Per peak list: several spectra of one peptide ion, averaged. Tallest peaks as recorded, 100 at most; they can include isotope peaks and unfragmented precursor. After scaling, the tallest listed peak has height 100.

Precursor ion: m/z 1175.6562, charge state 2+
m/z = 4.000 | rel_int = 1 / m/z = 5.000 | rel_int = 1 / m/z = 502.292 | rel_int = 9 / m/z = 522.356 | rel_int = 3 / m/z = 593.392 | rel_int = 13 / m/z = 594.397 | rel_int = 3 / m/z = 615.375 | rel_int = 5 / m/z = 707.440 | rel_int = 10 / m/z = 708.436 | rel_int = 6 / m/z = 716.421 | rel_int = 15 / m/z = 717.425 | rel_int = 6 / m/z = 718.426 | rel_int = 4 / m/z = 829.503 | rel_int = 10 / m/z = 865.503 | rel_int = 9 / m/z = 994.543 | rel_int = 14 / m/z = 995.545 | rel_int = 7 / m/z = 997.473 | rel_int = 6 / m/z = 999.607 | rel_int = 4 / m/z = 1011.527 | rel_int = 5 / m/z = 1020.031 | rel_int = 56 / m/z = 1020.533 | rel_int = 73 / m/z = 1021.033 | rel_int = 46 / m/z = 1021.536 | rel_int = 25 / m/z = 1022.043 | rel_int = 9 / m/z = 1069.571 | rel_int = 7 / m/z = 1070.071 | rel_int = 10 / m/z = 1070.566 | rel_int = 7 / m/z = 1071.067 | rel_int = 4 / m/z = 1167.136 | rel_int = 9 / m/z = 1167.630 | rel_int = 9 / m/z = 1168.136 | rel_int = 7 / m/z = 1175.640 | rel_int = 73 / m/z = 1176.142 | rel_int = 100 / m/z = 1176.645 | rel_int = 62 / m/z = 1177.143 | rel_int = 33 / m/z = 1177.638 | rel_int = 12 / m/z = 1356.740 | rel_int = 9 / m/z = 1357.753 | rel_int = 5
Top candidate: VLVPIANGTEPMEAVITIDVLR
Confidence in the match: very strong, 99%
Chemical formula: C105H180N26O32S; Calculated monoisotopic mass: 2349.2978 Da; Matched intensity: 96%; Order taken from the database: V1-L2, P4-I5, G8-T9, P11-E13, A14-V15, D19-R22
Assignments:
502.292,y4+
522.356,b5+
593.392,b6+
594.397,b6+ iso1
615.375,y5+
707.440,b7+
708.436,b7+ iso1
716.421,y6+
717.425,y6+ iso1
718.426,y6+ iso2
829.503,y7+
865.503,b9+
994.543,b10+
995.545,b10+ iso1
999.607,y9+
1011.527,y19-NH3++
1020.031,y19++
1020.533,y19++ iso1
1021.033,y19++ iso2
1021.536,y19++ iso3
1069.571,y20++
1070.071,y20++ iso1
1070.566,y20++ iso2
1071.067,y20++ iso3
1167.136,p-NH3++
1167.630,p-NH3++ iso1
1168.136,p-NH3++ iso2
1175.640,p++
1176.142,p++ iso1
1176.645,p++ iso2
1177.143,p++ iso3
1356.740,y12+
1357.753,y12+ iso1

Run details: The sample is from Zea mays. Fragmentation = CID.